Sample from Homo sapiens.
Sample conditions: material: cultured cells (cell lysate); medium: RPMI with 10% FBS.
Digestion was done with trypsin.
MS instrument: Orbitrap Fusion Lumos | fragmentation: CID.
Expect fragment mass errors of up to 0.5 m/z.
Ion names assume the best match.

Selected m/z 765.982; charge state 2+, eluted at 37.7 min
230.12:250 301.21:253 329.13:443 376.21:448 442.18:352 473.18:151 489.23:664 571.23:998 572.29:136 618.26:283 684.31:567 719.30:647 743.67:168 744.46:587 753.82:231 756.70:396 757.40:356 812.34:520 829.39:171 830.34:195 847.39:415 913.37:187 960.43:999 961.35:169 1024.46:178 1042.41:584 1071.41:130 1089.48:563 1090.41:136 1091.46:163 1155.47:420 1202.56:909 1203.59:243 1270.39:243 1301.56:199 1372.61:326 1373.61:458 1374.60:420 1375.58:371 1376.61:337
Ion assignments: [(301.21, "a1"), (329.13, "b1"), (376.21, "y1"), (442.18, "b2"), (489.23, "y2"), (571.23, "b3"), (572.29, "b3 M+1"), (618.26, "y3"), (684.31, "b4"), (719.30, "y4"), (756.70, "parent-H2O²⁺"), (812.34, "b5"), (829.39, "y5-H2O"), (830.34, "y5-NH3"), (847.39, "y5"), (913.37, "b6"), (960.43, "y6"), (961.35, "y6 M+1"), (1024.46, "b7-H2O"), (1042.41, "b7"), (1071.41, "y7-H2O"), (1089.48, "y7"), (1090.41, "y7 M+1"), (1155.47, "b8"), (1202.56, "y8"), (1203.59, "y8 M+1")]
Proposed peptide: [+229.1629]-VLELQTELK[+229.1629] (0.99)
Modifications: a TMT 6/10/11-plex tag on the N-terminus and a TMT 6/10/11-plex tag on K9
Elemental formula: C64[13C]8H125N13[15N]2O20
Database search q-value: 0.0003
Species: Homo sapiens
Measured neutral mass: 1529.949 Da
Residues the ladder does not order: none